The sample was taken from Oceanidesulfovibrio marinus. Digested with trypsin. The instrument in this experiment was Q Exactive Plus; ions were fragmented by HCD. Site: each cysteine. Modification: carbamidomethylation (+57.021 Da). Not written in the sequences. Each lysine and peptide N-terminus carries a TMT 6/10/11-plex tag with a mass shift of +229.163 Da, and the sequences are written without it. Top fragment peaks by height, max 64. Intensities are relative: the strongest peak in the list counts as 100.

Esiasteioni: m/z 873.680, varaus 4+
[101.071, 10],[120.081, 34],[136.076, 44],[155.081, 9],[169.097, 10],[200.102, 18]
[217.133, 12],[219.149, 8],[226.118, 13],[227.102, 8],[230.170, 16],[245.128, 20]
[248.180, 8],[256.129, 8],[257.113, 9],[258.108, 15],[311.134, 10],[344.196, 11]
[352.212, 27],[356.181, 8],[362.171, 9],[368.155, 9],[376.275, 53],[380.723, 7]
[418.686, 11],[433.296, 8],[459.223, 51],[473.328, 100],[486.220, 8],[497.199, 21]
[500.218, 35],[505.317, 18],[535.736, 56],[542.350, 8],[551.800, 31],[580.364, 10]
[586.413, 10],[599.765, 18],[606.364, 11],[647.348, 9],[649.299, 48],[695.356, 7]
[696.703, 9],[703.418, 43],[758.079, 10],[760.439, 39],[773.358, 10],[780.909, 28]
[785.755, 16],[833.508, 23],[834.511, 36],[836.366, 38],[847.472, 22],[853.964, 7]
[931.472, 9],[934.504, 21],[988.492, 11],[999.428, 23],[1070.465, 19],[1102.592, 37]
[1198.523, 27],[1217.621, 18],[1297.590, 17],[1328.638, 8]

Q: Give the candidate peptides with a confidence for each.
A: M[Oxidation]SQEDYAQVFTSGIEPFVDPASSGPTEK
Estimated confidence: confident, 99%
Not ruled out: n/a

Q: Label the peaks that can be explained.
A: 101.071 -> Imm-Q; 120.081 -> Imm-F; 136.076 -> Imm-Y; 155.081 -> int. GP; 169.097 -> int. PA; 200.102 -> int. AQ; 217.133 -> int. PF-28; 227.102 -> int. EP; 230.170 -> intact tag; 245.128 -> int. PF; 256.129 -> int. PAS; 258.108 -> int. QE; 344.196 -> int. PFV; 352.212 -> y4^2; 362.171 -> int. FVD; 376.275 -> y1; 380.723 -> y5^2; 459.223 -> int. PFVD; 505.317 -> y2; 551.800 -> y9^2; 606.364 -> y3; 703.418 -> y4; 760.439 -> y5; 780.909 -> y13^2; 836.366 -> b5; 847.472 -> y6; 934.504 -> y7; 999.428 -> b6; 1070.465 -> b7; 1102.592 -> y9; 1198.523 -> b8; 1217.621 -> y10; 1297.590 -> b9

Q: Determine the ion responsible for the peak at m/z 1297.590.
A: The identity of the m/z 1297.590 peak is b9: the first 9 residues (MSQEDYAQV), charge 1+.

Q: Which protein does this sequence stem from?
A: VOC domain-containing protein (E8L03_17185, A0ABX6NIS8), residues 244 to 271; it is shared, with other genes numbering 1.

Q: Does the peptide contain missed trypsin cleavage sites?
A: No missed sites.

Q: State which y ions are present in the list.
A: y1, y2, y3, y4, y5, y6, y7, y9, y10 and y13.